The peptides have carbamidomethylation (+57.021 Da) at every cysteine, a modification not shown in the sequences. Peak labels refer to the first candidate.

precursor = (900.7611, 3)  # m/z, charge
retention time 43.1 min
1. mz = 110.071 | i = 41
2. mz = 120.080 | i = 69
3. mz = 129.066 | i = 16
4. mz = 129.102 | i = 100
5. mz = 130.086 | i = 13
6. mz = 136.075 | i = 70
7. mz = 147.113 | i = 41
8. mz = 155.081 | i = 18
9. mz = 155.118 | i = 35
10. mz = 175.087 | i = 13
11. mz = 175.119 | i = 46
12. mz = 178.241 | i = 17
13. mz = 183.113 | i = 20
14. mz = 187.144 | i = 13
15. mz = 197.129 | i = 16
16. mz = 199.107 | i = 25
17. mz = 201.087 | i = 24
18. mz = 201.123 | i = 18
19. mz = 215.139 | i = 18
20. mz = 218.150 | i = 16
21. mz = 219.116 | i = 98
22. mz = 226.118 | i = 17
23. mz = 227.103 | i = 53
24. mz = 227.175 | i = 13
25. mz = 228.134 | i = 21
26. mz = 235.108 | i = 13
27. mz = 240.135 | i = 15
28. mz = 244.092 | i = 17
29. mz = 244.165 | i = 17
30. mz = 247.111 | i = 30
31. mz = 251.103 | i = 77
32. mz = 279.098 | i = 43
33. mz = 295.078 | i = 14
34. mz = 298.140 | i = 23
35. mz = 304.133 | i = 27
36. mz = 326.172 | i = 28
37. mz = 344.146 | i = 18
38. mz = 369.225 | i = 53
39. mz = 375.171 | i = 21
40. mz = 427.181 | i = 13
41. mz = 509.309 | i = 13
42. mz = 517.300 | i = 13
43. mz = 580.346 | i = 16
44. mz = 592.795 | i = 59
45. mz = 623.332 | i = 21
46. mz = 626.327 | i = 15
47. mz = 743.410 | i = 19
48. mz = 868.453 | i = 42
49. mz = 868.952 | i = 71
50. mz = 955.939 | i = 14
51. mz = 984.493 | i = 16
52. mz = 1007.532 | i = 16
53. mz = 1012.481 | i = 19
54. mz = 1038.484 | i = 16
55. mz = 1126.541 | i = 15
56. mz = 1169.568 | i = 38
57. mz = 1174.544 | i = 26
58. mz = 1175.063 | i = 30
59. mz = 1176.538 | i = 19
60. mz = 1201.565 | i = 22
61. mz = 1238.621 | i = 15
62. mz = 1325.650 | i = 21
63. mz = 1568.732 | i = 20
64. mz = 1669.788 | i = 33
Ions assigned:
ion	m/z
y1	147.113
y4	509.309
y5	580.346
y6	743.410
y10	1238.621
y11	1325.650
y13	1568.732
y14	1669.788
b2	247.111
b3	304.133
b4	375.171
y1-H2O	129.102
y1-NH3	130.086
b2-CH4SO	183.113
b3-CH4SO	240.135
a2	219.116
int VGA	228.134
int VED	344.146
imm F	120.080
imm Y	136.075
Sequence: M(ox)VGAVEDVTITNESGFQYYAFSKK - 0.90
Modified residues: oxidation on M1; Elemental formula: C121H182N28O40S; Cleavages seen: 11 of 23; Observed mass: 2699.261 Da; Order not shown by the fragments: M1-V2, V5-I10, N12-E13, G15-Y18, F21-K23

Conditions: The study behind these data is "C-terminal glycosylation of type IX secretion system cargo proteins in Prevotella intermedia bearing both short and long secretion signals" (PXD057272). Organism of origin: Prevotella intermedia ATCC 25611 = DSM 20706. Sample conditions: strain: ATCC 25611; medium: brain-heart infusion and tryptic soy broth with hemin, vitamin K and cysteine; time: 24 h growth. Proteins were cut into peptides with trypsin. The instrument in this experiment was Orbitrap Fusion Lumos.